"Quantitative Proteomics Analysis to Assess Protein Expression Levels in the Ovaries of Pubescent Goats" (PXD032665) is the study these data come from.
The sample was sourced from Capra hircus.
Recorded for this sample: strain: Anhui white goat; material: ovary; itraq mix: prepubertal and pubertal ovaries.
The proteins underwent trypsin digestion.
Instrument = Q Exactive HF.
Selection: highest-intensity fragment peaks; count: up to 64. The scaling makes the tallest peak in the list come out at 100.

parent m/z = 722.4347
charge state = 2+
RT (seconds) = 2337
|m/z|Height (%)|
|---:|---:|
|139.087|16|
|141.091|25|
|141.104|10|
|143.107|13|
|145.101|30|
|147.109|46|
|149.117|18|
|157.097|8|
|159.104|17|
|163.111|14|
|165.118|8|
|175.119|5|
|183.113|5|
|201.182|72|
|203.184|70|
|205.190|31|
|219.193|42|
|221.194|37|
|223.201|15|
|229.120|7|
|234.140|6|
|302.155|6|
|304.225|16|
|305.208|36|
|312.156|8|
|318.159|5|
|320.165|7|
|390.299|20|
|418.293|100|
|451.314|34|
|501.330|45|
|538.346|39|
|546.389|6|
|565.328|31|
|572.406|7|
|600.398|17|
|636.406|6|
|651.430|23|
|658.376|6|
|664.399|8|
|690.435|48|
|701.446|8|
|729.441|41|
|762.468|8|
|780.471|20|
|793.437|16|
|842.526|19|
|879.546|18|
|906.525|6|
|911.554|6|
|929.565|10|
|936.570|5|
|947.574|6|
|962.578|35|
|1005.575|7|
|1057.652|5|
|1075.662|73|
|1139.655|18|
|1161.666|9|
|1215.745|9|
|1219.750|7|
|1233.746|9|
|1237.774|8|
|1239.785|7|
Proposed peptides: {"(itraq8)-LM(ox)VELSK(itraq8)": "98%"}
Elemental formula: C50[13C]14H114N14[15N]2O18S
Error: -5.5 ppm
Explained intensity: 43%
Cleavages seen: 6 of 6
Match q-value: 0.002
Protein match: T-complex protein 1 subunit epsilon (CCT5, A0A452F3U3)
Position in protein: 90-96
Organism: Capra hircus
Order taken from the database: none
Annotated peaks: y_1 = 451.314, y_2 = 538.346, y_3 = 651.430, y_4 = 780.471, y_5 = 879.546, b_1 = 418.293, b_2 = 565.328, b_3 = 664.399, b_4 = 793.437, b_5 = 906.525, y_4-H2O = 762.468, y_6-CH4SO = 962.578, b_2-CH4SO = 501.330, b_3-CH4SO = 600.398, b_4-CH4SO = 729.441, b_5-CH4SO = 842.526, a_1 = 390.299, a_3 = 636.406, prec-CH4SO^2+ = 690.435, whole tag = 305.208